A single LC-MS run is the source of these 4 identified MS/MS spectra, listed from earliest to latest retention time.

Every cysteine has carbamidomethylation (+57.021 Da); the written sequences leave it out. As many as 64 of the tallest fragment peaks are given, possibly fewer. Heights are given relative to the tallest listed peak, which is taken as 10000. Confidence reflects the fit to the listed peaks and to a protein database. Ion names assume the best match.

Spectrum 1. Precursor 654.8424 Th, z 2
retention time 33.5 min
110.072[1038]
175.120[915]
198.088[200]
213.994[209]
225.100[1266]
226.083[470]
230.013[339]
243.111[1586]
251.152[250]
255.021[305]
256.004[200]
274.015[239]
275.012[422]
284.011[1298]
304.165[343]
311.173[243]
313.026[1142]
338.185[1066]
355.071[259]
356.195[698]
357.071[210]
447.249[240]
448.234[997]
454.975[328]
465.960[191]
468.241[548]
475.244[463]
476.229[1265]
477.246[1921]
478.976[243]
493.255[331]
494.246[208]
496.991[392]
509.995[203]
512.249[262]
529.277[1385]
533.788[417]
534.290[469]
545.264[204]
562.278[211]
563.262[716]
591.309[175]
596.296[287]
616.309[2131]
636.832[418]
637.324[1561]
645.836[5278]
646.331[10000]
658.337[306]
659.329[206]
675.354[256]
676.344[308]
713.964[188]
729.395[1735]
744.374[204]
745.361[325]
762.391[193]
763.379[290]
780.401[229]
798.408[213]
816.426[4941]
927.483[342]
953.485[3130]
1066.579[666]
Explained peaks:
175.120	y1 +R
304.165	y2 +E
529.277	y4 +PQ
616.309	y5 +S
729.395	y6 +L
816.426	y7 +S
953.485	y8 +H
477.246	y8++
1066.579	y9 +I
533.788	y9++
243.111	b2 +QN
356.195	b3 +I
493.255	b4 +H
780.401	b7 +SLS
512.249	y4-NH3
468.241	y8-H2O++
225.100	b2-H2O
226.083	b2-NH3
338.185	b3-H2O
475.244	b4-H2O
476.229	b4-NH3
562.278	b5-H2O
563.262	b5-NH3
676.344	b6-NH3
762.391	b7-H2O
763.379	b7-NH3
645.836	parent-H2O++
646.331	parent-NH3++
251.152	int. IH
110.072	immonium H
534.290	y9++ 13C
Peptide matches:
1. QNIHSLSPQER [0.99]
Chemical formula: C54H89N19O19 | Error: +9.2 ppm | Intensity explained: 78% | Protein match: L-dopachrome tautomerase (DCT, P40126) | Organism: Homo sapiens

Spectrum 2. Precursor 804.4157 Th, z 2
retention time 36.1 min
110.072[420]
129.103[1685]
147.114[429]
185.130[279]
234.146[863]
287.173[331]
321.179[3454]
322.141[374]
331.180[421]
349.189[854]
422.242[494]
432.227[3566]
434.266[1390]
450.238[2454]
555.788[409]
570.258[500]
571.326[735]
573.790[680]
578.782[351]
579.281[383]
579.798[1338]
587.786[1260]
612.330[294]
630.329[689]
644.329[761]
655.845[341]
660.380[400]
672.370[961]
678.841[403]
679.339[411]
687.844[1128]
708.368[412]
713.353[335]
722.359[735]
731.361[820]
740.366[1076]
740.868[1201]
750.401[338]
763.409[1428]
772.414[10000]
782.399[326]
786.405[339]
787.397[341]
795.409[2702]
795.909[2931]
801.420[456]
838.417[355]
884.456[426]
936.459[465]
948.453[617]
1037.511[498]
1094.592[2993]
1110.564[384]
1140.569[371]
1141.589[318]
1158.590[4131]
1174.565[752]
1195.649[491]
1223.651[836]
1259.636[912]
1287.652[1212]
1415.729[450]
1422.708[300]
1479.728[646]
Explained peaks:
147.114	y1 +K
234.146	y2 +S
321.179	y3 +S
434.266	y4 +L
571.326	y5 +H
672.370	y6 +T
801.420	y7 +E
948.453	y8 +M(+15.99)
1158.590	y10 +PL
579.798	y10++
1259.636	y11 +T
630.329	y11++
1422.708	y12 +Y
1479.728	y13 +G
740.366	y13++
349.189	b3 +KGY
450.238	b4 +T
660.380	b6 +PL
936.459	b8 +M(+15.99)E
1037.511	b9 +T
1174.565	b10 +H
587.786	b10++
1287.652	b11 +L
644.329	b11++
687.844	b12++ +S
731.361	b13++ +S
129.103	y1-H2O
884.456	y8-CH4SO
1094.592	y10-CH4SO
1140.569	y10-H2O
1195.649	y11-CH4SO
1415.729	y13-CH4SO
708.368	y13-CH4SO++
331.180	b3-H2O
432.227	b4-H2O
1110.564	b10-CH4SO
578.782	b10-H2O++
1223.651	b11-CH4SO
678.841	b12-H2O++
679.339	b12-NH3++
722.359	b13-H2O++
422.242	a4
772.414	parent-CH4SO++
795.409	parent-H2O++
795.909	parent-NH3++
322.141	int. GYT
110.072	immonium H
579.281	b10-H2O++ 13C
740.868	y13++ 13C
Peptide matches:
1. KGYTPLM(+15.99)ETHLSSK [0.99]
Chemical formula: C70H114N18O23S | Error: +8.9 ppm | Intensity explained: 90% | Protein match: L-dopachrome tautomerase (DCT, P40126) | Organism: Homo sapiens

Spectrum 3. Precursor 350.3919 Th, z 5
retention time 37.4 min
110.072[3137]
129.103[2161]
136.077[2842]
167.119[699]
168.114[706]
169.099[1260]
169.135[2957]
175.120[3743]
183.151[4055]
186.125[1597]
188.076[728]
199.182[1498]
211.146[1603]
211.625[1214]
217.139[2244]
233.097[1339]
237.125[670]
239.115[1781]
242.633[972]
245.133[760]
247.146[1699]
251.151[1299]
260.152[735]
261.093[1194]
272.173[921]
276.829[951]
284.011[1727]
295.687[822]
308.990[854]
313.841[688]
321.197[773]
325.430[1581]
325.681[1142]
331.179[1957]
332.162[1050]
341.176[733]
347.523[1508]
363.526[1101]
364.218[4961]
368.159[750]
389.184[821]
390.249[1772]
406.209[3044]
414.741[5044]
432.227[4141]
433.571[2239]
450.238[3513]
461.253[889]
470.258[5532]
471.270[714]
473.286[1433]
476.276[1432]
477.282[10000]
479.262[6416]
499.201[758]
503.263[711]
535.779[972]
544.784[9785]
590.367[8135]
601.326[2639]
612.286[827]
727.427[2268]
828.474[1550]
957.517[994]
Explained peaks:
175.120	y1 +R
390.249	y3 +SK
477.282	y4 +S
590.367	y5 +L
295.687	y5++
727.427	y6 +H
364.218	y6++
828.474	y7 +T
414.741	y7++
276.829	y7+++
957.517	y8 +E
479.262	y8++
544.784	y9++ +M
363.526	y9+++
601.326	y10++ +L
433.571	y11+++ +P
186.125	b2 +KG
450.238	b4 +YT
470.258	y8-H2O++
535.779	y9-H2O++
168.114	b2-H2O
169.099	b2-NH3
331.179	b3-H2O
332.162	b3-NH3
432.227	b4-H2O
321.197	a3
183.151	int. PL-CO
211.146	int. PL
217.139	int. LM-CO
233.097	int. ME-CO
239.115	int. TH
245.133	int. LM
251.151	int. HL
261.093	int. ME
368.159	int. ETH
499.201	int. METH
110.072	immonium H
136.077	immonium Y
Peptide matches:
1. KGYTPLMETHLSSKR [0.99]
Chemical formula: C76H126N22O23S | Error: +8.2 ppm | Intensity explained: 77% | Protein match: L-dopachrome tautomerase (DCT, P40126) | Organism: Homo sapiens

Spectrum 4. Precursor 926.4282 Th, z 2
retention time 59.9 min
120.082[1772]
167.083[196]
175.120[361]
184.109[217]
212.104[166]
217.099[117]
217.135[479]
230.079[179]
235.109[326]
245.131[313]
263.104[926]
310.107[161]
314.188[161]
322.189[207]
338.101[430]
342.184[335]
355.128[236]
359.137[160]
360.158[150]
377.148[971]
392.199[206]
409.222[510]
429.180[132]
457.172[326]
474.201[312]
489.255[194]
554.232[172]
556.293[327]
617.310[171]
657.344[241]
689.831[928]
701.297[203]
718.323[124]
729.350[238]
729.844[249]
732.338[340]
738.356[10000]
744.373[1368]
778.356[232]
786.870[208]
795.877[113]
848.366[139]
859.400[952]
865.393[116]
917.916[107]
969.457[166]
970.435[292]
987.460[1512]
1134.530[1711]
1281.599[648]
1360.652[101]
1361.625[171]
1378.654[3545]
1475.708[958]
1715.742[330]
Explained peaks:
175.120	y1 +R
322.189	y2 +F
409.222	y3 +S
556.293	y4 +F
657.344	y5 +T
744.373	y6 +S
859.400	y7 +N(+0.98)
987.460	y8 +Q
1134.530	y9 +F
1281.599	y10 +F
1378.654	y11 +P
689.831	y11++
1475.708	y12 +P
738.356	y12++
263.104	b2 +FD
377.148	b3 +N
474.201	b4 +P
718.323	b6 +PF
865.393	b7 +F
392.199	y3-NH3
969.457	y8-H2O
970.435	y8-NH3
1360.652	y11-H2O
1361.625	y11-NH3
729.350	y12-H2O++
729.844	y12-NH3++
786.870	y13-NH3++
359.137	b3-H2O
457.172	b4-NH3
554.232	b5-NH3
701.297	b6-NH3
848.366	b7-NH3
235.109	a2
917.916	parent-NH3++
184.109	int. NP-CO
212.104	int. NP
217.135	int. PF-CO
230.079	int. DN
245.131	int. PF
342.184	int. PPF
489.255	int. PPFF
617.310	int. PPFFQ
732.338	int. PPFFQN(+0.98)
120.082	immonium F
Peptide matches:
1. FDNPPFFQN(+0.98)STFSFR [0.99]
Chemical formula: C88H114N20O25 | Error: +8.3 ppm | Intensity explained: 94% | Protein match: L-dopachrome tautomerase (DCT, P40126) | Organism: Homo sapiens

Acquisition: Organism(s): Homo sapiens. Proteins were digested with trypsin. MS/MS fragmentation: HCD.